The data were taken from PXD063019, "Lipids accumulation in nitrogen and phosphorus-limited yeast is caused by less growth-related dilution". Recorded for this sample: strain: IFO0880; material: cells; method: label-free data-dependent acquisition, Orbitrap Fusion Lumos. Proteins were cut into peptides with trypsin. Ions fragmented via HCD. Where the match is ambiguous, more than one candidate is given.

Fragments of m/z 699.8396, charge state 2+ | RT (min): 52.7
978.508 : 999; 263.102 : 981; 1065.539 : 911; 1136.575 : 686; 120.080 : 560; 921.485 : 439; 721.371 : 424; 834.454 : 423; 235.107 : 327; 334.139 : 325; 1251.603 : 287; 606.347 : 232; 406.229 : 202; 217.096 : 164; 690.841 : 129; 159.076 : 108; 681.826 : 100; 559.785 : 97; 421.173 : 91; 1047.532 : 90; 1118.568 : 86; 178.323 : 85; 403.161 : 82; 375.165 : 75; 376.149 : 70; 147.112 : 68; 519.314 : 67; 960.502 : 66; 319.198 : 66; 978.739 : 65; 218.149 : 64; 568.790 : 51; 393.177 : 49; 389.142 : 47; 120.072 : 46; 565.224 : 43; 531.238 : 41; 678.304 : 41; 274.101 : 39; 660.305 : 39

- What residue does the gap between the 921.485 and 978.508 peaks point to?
  Delta = 57.023; match: glycine (G) (residue mass 57.021).

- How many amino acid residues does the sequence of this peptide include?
  Number of residues: 14.

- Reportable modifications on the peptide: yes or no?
  No modification to report.

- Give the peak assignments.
  147.112 is y(1), 218.149 is y(2), 319.198 is y(3), 406.229 is y(4), 519.314 is y(5), 606.347 is y(6), 721.371 is y(7), 834.454 is y(8), 921.485 is y(9), 978.508 is y(10), 1065.539 is y(11), 1136.575 is y(12), 568.790 is y(12)++, 1251.603 is y(13), 263.102 is b(2), 334.139 is b(3), 421.173 is b(4), 565.224 is b(6), 678.304 is b(7), 960.502 is y(10)-H2O, 1047.532 is y(11)-H2O, 1118.568 is y(12)-H2O, 559.785 is y(12)-H2O++, 403.161 is b(4)-H2O, 235.107 is a(2), 393.177 is a(4), 690.841 is precursor-H2O++, 159.076 is internal AS, 274.101 is internal DAS, 120.080 is immonium F

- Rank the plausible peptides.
  FDASGSLDSLSTAK (prob. 99%)